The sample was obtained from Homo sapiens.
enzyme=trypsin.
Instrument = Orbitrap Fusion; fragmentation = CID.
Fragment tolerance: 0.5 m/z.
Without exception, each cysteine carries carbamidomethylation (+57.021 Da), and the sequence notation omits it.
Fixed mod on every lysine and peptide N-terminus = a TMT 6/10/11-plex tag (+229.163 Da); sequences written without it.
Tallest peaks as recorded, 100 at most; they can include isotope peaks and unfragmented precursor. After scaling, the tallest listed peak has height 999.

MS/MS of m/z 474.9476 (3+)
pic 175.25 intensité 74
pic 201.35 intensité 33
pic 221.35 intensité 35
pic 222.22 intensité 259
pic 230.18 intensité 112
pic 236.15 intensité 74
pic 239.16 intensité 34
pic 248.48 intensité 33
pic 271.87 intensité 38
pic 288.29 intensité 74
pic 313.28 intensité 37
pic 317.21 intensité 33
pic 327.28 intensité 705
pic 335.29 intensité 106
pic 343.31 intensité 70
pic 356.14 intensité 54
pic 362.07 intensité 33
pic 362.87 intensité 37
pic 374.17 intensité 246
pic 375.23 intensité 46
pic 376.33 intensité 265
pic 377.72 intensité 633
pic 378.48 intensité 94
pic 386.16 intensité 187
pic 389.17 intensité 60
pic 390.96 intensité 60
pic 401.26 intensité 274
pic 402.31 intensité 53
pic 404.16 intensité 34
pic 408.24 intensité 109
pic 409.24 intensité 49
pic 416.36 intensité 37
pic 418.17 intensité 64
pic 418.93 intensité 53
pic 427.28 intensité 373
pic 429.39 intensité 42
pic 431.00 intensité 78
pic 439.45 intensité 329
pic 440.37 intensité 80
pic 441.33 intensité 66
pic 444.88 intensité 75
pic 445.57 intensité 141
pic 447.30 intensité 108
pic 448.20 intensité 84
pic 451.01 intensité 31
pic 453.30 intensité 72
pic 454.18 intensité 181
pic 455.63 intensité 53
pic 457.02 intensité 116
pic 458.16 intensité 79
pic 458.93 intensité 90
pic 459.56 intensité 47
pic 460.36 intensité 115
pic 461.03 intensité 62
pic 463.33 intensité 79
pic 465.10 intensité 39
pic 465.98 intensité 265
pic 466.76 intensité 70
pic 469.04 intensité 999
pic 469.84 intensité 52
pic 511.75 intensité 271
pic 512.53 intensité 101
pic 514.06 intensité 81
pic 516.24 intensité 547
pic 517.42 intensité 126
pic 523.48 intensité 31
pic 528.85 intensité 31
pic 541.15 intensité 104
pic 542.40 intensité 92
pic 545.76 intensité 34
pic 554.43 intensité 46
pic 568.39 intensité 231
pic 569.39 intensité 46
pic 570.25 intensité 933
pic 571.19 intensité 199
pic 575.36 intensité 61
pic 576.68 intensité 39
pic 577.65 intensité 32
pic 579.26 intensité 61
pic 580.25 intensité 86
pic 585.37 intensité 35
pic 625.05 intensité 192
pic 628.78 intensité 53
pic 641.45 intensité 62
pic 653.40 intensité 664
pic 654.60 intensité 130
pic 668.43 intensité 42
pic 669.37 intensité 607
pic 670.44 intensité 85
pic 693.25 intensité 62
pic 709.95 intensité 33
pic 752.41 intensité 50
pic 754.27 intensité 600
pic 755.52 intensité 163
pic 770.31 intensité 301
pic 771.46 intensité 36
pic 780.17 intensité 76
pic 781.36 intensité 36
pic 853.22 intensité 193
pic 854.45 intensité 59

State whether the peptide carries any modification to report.
Modifications to report: none.

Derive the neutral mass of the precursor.
Neutral mass: 1421.821 Da; formula: (m/z − 1.00728) × 3.

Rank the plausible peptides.
GSPVVTHDLLR
Assignment confidence: almost certain, 99%

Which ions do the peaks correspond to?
[(327.28, "y5(2+)"), (335.29, "b5(2+)"), (356.14, "b2-H2O"), (374.17, "b2"), (375.23, "b2 M+1"), (377.72, "y6(2+)"), (386.16, "b6(2+)"), (401.26, "y3"), (402.31, "y3 M+1"), (427.28, "y7(2+)"), (454.18, "b7(2+)"), (469.04, "precursor-H2O(3+)"), (511.75, "b8(2+)"), (516.24, "y4"), (517.42, "y4 M+1"), (568.39, "b9(2+)"), (570.25, "b4"), (571.19, "b4 M+1"), (625.05, "b10(2+)"), (653.40, "y5"), (669.37, "b5"), (670.44, "b5 M+1"), (754.27, "y6"), (770.31, "b6"), (771.46, "b6 M+1")]

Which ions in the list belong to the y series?
y3, y4, y5, y6 and y7.